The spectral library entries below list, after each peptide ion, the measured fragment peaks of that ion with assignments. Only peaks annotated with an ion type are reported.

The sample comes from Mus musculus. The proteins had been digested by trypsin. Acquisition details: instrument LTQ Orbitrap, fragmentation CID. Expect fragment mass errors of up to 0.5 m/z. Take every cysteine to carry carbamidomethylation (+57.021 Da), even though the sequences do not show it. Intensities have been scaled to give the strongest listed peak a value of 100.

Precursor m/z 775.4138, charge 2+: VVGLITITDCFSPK
482.5 31 (b5) / 591.4 26 (y10²⁺) / 678.6 46 (b7-H2O) / 679.5 25 (b7-H2O isotope) /
753.4 71 (y6) / 754.3 28 (y6 isotope) / 766.4 62 (precursor-H2O²⁺) / 854.6 100 (y7) /
855.6 45 (y7 isotope) / 967.6 35 (y8) / 1068.6 70 (y9) / 1181.7 52 (y10) /
1182.7 34 (y10 isotope) / 1403.8 44 (b13) / 1404.9 38 (b13 isotope)
Certainty: 0.90